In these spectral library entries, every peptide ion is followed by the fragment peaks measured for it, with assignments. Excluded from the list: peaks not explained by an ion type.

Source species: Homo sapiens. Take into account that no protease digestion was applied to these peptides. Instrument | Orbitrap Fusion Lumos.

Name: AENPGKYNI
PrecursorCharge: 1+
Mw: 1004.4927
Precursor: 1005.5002
peaks:
- {mass_to_charge: 283.176, int: 100, ann: "internal-PGK"}
- {mass_to_charge: 691.376, int: 63, ann: "y6"}
- {mass_to_charge: 446.238, int: 34, ann: "internal-PGKY"}
- {mass_to_charge: 760.361, int: 28, ann: "b7"}
- {mass_to_charge: 560.281, int: 25, ann: "internal-PGKYN"}
- {mass_to_charge: 674.350, int: 21, ann: "y6-NH3"}
- {mass_to_charge: 742.350, int: 20, ann: "b7-H2O"}
- {mass_to_charge: 315.129, int: 17, ann: "b3"}
- {mass_to_charge: 452.176, int: 16, ann: "b5-NH3"}
- {mass_to_charge: 537.302, int: 14, ann: "y4"}
- {mass_to_charge: 397.218, int: 13, ann: "internal-NPGK"}
- {mass_to_charge: 874.403, int: 10, ann: "b8"}
- {mass_to_charge: 201.086, int: 10, ann: "b2"}
- {mass_to_charge: 469.203, int: 9, ann: "b5"}
- {mass_to_charge: 580.271, int: 9, ann: "b6-NH3"}
- {mass_to_charge: 732.367, int: 8, ann: "a7"}
- {mass_to_charge: 805.419, int: 7, ann: "y7"}
- {mass_to_charge: 269.124, int: 7, ann: "internal-NPG"}
- {mass_to_charge: 594.324, int: 5, ann: "y5"}
- {mass_to_charge: 597.300, int: 5, ann: "b6"}
- {mass_to_charge: 451.193, int: 4, ann: "b5-H2O"}
- {mass_to_charge: 788.392, int: 4, ann: "y7-NH3"}
Probability: 0.99

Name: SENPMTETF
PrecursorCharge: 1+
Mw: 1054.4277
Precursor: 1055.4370
peaks:
- {mass_to_charge: 312.137, int: 100, ann: "internal-PMT-H2O"}
- {mass_to_charge: 330.147, int: 93, ann: "internal-PMT"}
- {mass_to_charge: 331.124, int: 83, ann: "b3"}
- {mass_to_charge: 459.189, int: 63, ann: "internal-PMTE"}
- {mass_to_charge: 217.081, int: 50, ann: "b2"}
- {mass_to_charge: 428.177, int: 49, ann: "b4"}
- {mass_to_charge: 725.317, int: 47, ann: "y6"}
- {mass_to_charge: 411.149, int: 42, ann: "b4-NH3"}
- {mass_to_charge: 707.306, int: 34, ann: "y6-H2O"}
- {mass_to_charge: 267.133, int: 32, ann: "y2"}
- {mass_to_charge: 560.236, int: 31, ann: "internal-PMTET"}
- {mass_to_charge: 332.144, int: 28, ann: "internal-TET"}
- {mass_to_charge: 479.212, int: 27, ann: "y4-H2O"}
- {mass_to_charge: 343.142, int: 27, ann: "internal-NPM"}
- {mass_to_charge: 542.187, int: 24, ann: "b5-NH3"}
- {mass_to_charge: 660.264, int: 21, ann: "b6"}
- {mass_to_charge: 314.134, int: 21, ann: "internal-TET-H2O"}
- {mass_to_charge: 643.238, int: 17, ann: "b6-NH3"}
- {mass_to_charge: 189.087, int: 15, ann: "a2"}
- {mass_to_charge: 642.255, int: 15, ann: "b6-H2O"}
Probability: 0.99

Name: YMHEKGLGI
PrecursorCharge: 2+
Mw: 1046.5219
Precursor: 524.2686
peaks:
- {mass_to_charge: 1047.528, int: 100, ann: "precursor"}
- {mass_to_charge: 753.425, int: 100, ann: "y7"}
- {mass_to_charge: 884.466, int: 24, ann: "y8"}
- {mass_to_charge: 267.116, int: 14, ann: "a2"}
- {mass_to_charge: 859.413, int: 13, ann: "b7"}
- {mass_to_charge: 616.366, int: 10, ann: "y6"}
- {mass_to_charge: 916.430, int: 9, ann: "b8"}
- {mass_to_charge: 831.419, int: 8, ann: "a7"}
- {mass_to_charge: 432.169, int: 6, ann: "b3"}
- {mass_to_charge: 189.123, int: 6, ann: "y2"}
- {mass_to_charge: 487.323, int: 5, ann: "y5"}
- {mass_to_charge: 136.076, int: 5, ann: "imm(Y)"}
- {mass_to_charge: 746.329, int: 4, ann: "b6"}
- {mass_to_charge: 295.111, int: 3, ann: "b2"}
- {mass_to_charge: 735.414, int: 3, ann: "y7-H2O"}
- {mass_to_charge: 561.212, int: 2, ann: "b4"}
- {mass_to_charge: 689.308, int: 2, ann: "b5"}
- {mass_to_charge: 132.102, int: 2, ann: "y1"}
- {mass_to_charge: 598.356, int: 2, ann: "y6-H2O"}
- {mass_to_charge: 395.203, int: 2, ann: "internal-HEK"}
- {mass_to_charge: 171.113, int: 1, ann: "y2-H2O"}
Probability: 0.99

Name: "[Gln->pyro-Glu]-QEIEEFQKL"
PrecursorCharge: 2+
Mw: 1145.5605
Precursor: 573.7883
peaks:
- {mass_to_charge: 793.409, int: 100, ann: "y6"}
- {mass_to_charge: 664.365, int: 84, ann: "y5"}
- {mass_to_charge: 260.196, int: 78, ann: "y2"}
- {mass_to_charge: 354.165, int: 65, ann: "b3"}
- {mass_to_charge: 535.323, int: 60, ann: "y4"}
- {mass_to_charge: 120.081, int: 51, ann: "imm(F)"}
- {mass_to_charge: 259.092, int: 44, ann: "internal-EE"}
- {mass_to_charge: 243.133, int: 44, ann: "internal-EI"}
- {mass_to_charge: 326.170, int: 40, ann: "a3"}
- {mass_to_charge: 775.396, int: 37, ann: "y6-H2O"}
- {mass_to_charge: 612.249, int: 33, ann: "b5"}
- {mass_to_charge: 483.207, int: 33, ann: "b4"}
- {mass_to_charge: 276.133, int: 32, ann: "internal-FQ"}
- {mass_to_charge: 241.081, int: 30, ann: "b2"}
- {mass_to_charge: 372.175, int: 27, ann: "internal-EIE"}
- {mass_to_charge: 371.227, int: 22, ann: "y3-NH3"}
- {mass_to_charge: 388.253, int: 16, ann: "y3"}
- {mass_to_charge: 906.491, int: 15, ann: "y7"}
- {mass_to_charge: 132.102, int: 15, ann: "y1"}
Probability: 0.99